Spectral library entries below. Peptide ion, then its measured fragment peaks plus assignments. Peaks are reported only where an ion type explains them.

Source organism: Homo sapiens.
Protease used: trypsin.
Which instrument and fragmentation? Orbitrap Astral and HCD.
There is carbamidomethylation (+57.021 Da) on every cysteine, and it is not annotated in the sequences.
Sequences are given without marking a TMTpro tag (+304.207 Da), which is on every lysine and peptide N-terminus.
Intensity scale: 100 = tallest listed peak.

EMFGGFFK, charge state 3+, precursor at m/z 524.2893
1. 973.475: 6.5 "b(6)"
2. 859.498: 5.1 "y(5)"
3. 826.408: 14.8 "b(5)"
4. 808.396: 3.3 "b(5)-H2O"
5. 802.480: 2.6 "y(4)"
6. 798.407: 4.5 "a(5)"
7. 769.380: 6.6 "b(4)"
8. 694.351: 3.7 "b(3)-H2O"
9. 684.376: 4.0 "a(3)"
10. 598.384: 17.7 "y(2)"
11. 565.296: 19.2 "b(2)"
12. 451.318: 20.6 "y(1)"
13. 434.255: 22.0 "b(1)"
14. 262.117: 2.4 "int(FGG)"
15. 120.080: 100.0 "immonium F"
Reliability: 99%